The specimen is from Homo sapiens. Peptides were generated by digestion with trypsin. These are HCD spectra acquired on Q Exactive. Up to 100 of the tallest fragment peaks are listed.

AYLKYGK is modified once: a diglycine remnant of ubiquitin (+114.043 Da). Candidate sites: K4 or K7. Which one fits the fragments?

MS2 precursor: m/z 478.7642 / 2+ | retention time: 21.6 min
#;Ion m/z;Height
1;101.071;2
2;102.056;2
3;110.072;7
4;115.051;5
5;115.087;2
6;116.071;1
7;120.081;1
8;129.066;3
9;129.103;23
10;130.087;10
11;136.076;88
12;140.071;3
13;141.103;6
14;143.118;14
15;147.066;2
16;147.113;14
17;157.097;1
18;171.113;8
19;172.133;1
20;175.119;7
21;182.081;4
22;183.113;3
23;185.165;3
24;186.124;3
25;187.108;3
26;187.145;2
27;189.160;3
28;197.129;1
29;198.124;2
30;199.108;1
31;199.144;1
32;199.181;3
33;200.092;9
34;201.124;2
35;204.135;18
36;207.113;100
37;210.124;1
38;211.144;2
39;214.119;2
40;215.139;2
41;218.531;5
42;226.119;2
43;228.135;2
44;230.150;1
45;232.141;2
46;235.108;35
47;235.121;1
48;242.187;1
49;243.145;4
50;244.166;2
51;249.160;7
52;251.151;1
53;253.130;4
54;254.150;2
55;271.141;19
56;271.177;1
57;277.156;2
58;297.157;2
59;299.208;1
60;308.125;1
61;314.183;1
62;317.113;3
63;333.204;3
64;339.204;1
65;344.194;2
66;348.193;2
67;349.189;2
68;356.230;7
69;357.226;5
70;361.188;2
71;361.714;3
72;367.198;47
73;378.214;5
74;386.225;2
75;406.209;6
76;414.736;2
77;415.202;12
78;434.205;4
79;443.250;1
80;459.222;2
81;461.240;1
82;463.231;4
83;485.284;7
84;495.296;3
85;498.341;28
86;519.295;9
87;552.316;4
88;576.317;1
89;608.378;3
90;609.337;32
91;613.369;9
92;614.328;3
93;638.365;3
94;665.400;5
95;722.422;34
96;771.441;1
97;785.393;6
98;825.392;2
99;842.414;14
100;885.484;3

site: K4 | peptide: AYLK[GG]YGK. y1 at 147.113, y2 at 204.135 and y3 at 367.198 will fit K4 but will not fit K7.

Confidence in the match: confident
Identified fragments: a2 (207.113), imm. Y (136.076), y3 (367.198), b2 (235.108), y5 (722.422), y4 (609.337), y1-H2O (129.103), y2 (204.135), y1 (147.113), y1-NH3 (130.087), int. YLK[GG] (519.295), int. LK[GG] (356.230), int. YL-CO (249.160), int. K[GG]Y (406.209), int. K[GG]Y-CO (378.214), int. K[GG]YG (463.231), y2-H2O (186.124), y6 (885.484), y5^2+ (361.714), y2-NH3 (187.108), b3 (348.193), int. YL (277.156), y3-H2O (349.189), int. LK[GG]YG (576.317), y6^2+ (443.250)